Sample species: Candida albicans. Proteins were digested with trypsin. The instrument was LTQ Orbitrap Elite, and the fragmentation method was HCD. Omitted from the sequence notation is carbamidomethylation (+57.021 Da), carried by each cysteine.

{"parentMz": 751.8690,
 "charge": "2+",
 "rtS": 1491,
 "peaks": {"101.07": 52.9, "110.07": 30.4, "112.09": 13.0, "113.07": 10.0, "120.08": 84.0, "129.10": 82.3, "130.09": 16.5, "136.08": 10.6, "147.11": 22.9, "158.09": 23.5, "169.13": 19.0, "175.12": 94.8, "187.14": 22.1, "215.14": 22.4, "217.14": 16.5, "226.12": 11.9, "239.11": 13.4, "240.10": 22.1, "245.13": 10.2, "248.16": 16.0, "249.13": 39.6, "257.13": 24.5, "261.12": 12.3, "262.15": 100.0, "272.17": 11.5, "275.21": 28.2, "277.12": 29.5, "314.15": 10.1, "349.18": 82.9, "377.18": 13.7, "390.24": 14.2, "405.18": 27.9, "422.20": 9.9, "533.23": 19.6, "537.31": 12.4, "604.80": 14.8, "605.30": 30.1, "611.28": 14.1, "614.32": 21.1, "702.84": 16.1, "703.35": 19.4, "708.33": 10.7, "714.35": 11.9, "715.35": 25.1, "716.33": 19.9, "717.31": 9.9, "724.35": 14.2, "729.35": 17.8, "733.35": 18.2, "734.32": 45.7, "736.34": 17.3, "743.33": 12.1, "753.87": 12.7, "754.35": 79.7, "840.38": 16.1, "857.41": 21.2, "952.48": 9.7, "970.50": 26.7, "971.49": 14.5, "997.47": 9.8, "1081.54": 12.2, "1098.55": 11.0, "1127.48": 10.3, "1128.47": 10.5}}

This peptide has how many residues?
The peptide has 12 residues.

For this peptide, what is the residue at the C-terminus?
Lysine, i.e. K.

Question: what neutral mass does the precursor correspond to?
Taking the proton mass 1.00728 off the m/z and then multiplying by 2 gives 1501.723 Da.

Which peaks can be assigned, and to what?
147.11: y1 +K
248.16: y2 +T
614.32: y5 +HQT
729.35: y6 +D
857.41: y7 +Q
970.50: y8 +I
1098.55: y9 +Q
277.12: b2 +FE
405.18: b3 +Q
533.23: b4 +Q
129.10: y1-H2O
130.09: y1-NH3
840.38: y7-NH3
952.48: y8-H2O
1081.54: y9-NH3
604.80: y10-H2O(2+)
605.30: y10-NH3(2+)
249.13: a2
377.18: a3
101.07: imm(Q)
110.07: imm(H)
120.08: imm(F)

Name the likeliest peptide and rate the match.
FEQQIQDHQTTK [0.99]

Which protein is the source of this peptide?
Beta-mannosyltransferase 1 (BMT1, Q5ADQ9), residues 79 to 90.

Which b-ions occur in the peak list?
b2, b3 and b4.

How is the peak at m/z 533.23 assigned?
m/z 533.23 is b4: the first 4 residues (FEQQ), charge 1+.

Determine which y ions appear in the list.
y1, y2, y5, y6, y7, y8 and y9.